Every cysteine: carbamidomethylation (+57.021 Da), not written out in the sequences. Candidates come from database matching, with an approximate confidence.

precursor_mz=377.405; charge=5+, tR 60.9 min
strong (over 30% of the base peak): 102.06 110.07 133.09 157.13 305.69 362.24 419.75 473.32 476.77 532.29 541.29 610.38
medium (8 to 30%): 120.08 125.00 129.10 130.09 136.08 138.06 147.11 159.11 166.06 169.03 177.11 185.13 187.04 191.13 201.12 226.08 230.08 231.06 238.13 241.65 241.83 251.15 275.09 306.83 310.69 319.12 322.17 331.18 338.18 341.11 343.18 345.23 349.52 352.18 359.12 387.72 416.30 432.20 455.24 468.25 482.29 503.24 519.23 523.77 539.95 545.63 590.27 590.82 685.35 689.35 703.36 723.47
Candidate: LAM(ox)RQSVENDIHGLRK
Est. probability: 0.99
Elemental formula: C78H135N27O25S; Share of listed intensity explained: 62%; From protein: Keratin, type I cytoskeletal 18 (KRT18, P05783); Taxon: Homo sapiens; Order not fixed by the main ion series: L1-A2, M3-S6, L14-R15
Fragment annotation: [(147.11, "y1+"), (416.30, "y3+"), (473.32, "y4+"), (610.38, "y5+"), (305.69, "y5++"), (723.47, "y6+"), (362.24, "y6++"), (241.83, "y6+++"), (419.75, "y7++"), (476.77, "y8++"), (541.29, "y9++"), (590.82, "y10++"), (185.13, "b2+"), (703.36, "b6+"), (352.18, "b6++"), (129.10, "y1-H2O+"), (130.09, "y1-NH3+"), (468.25, "y8-NH3++"), (532.29, "y9-H2O++"), (685.35, "b6-H2O+"), (343.18, "b6-H2O++"), (157.13, "a2+"), (230.08, "int ND"), (251.15, "int IH"), (341.11, "int END-H2O"), (359.12, "int END"), (432.20, "int M(ox)RQ"), (503.24, "int AM(ox)RQ"), (519.23, "int M(ox)RQS"), (102.06, "E immonium"), (110.07, "H immonium")]

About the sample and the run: The material is from Homo sapiens. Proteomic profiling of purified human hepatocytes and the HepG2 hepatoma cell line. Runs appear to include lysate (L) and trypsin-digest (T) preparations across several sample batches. The sample: method: Q Exactive, LC-MS/MS. Fragmentation by HCD.